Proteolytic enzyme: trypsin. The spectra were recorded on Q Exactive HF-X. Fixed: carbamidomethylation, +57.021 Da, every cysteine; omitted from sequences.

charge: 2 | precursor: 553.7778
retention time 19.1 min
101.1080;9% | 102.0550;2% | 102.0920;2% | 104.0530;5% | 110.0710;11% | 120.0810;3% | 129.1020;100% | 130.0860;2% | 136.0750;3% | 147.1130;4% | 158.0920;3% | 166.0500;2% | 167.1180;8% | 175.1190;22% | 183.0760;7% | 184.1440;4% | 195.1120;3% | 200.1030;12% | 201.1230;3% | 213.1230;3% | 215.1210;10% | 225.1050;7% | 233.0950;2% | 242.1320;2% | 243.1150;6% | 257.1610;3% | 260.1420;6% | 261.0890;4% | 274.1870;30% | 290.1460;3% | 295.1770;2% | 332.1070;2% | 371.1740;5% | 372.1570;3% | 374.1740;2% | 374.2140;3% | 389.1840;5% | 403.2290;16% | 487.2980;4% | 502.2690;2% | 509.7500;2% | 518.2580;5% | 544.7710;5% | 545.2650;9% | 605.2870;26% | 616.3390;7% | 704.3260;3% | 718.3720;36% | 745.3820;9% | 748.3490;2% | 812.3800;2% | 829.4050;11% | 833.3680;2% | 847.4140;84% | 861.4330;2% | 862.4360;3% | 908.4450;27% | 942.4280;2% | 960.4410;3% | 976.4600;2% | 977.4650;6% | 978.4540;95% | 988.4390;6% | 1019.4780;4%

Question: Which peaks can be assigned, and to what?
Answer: 175.1190 y1 | 274.1870 y2 | 403.2290 y3 | 518.2580 y4 | 605.2870 y5 | 718.3720 y6 | 847.4140 y7 | 978.4540 y8 | 260.1420 b2 | 389.1840 b3 | 502.2690 b4 | 704.3260 b6 | 833.3680 b7 | 158.0920 y1-NH3 | 257.1610 y2-NH3 | 829.4050 y7-H2O | 960.4410 y8-H2O | 242.1320 b2-H2O | 243.1150 b2-NH3 | 371.1740 b3-H2O | 372.1570 b3-NH3 | 101.1080 a1 | 544.7710 prec-H2O^2+ | 545.2650 prec-NH3^2+ | 201.1230 internal LS | 233.0950 internal ME-CO | 261.0890 internal ME | 332.1070 internal SDE | 374.1740 internal MEL | 102.0550 imm(E) | 104.0530 imm(M)

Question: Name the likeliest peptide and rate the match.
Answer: KMELSDEVR
Posterior probability: 0.99
Likely co-fragmented peptide: AQYEEIAQR [z=2] - 200.1030 b2 | 374.2140 y3 | 487.2980 y4 | 616.3390 y5 | 745.3820 y6 | 908.4450 y7